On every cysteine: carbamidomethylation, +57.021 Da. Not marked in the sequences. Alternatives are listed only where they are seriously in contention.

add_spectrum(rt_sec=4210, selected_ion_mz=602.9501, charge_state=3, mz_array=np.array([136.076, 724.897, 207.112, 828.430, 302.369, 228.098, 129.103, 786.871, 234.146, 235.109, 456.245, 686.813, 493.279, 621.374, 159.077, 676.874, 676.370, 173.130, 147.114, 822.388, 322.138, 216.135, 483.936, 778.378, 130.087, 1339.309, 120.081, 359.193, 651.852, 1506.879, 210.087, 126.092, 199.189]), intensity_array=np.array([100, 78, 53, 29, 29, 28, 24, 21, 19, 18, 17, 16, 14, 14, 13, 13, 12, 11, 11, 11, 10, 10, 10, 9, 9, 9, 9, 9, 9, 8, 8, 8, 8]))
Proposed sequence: YASLSDRFQDATSMSK
Reliability: 90%
Modified residues: none
Calculated mass: 1805.8254 Da
Protein: Peroxisomal acyl-coenzyme A thioester hydrolase 1 (TES1, P41903)
Protein positions: 164-179
Organism: Saccharomyces cerevisiae
Neutral mass: 1805.828 Da
Fragment assignments: {"immonium F": 120.081, "y1-H2O": 129.103, "y1-NH3": 130.087, "immonium Y": 136.076, "y1": 147.114, "internal AS": 159.077, "a2": 207.112, "y2-H2O": 216.135, "y2": 234.146, "b2": 235.109, "b3": 322.138, "internal ASLS": 359.193, "y12++": 686.813, "y14++": 786.871, "y15++": 822.388}

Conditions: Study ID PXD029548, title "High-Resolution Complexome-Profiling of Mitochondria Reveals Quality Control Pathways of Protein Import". Taxonomy: Saccharomyces cerevisiae. Experimental condition: material: isolated mitochondria; extract: digitonin-solubilised protein complexes, blue native gel slice; fraction: gel slice 113. Protease used: trypsin. For these measurements the instrument was Orbitrap Exploris 480.